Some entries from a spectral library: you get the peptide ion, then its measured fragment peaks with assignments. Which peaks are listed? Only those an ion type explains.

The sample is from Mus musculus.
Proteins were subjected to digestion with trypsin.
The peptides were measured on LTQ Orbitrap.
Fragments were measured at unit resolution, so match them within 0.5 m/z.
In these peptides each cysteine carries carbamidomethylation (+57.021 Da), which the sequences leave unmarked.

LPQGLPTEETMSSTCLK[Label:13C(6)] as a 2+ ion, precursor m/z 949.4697
396.15 5 b4
481.30 10 a5
492.32 4 b5-NH3
493.27 1 b5-NH3 iso1
509.14 10 b5
614.29 2 y5
695.29 7 y12^2
701.50 4 y6
702.48 1 y6 iso1
832.49 3 y7
835.47 7 y15-H2O^2
844.47 5 y15^2
892.83 11 y16^2
915.49 3 y8-H2O
940.33 4 precursor-H2O^2
1062.43 7 y9
1191.38 4 y10
1197.50 2 b11
1389.51 100 y12
1390.51 37 y12 iso1
1502.69 3 y13
1503.85 1 y13 iso1
1559.58 9 y14
1560.52 5 y14 iso1
Probability: 0.99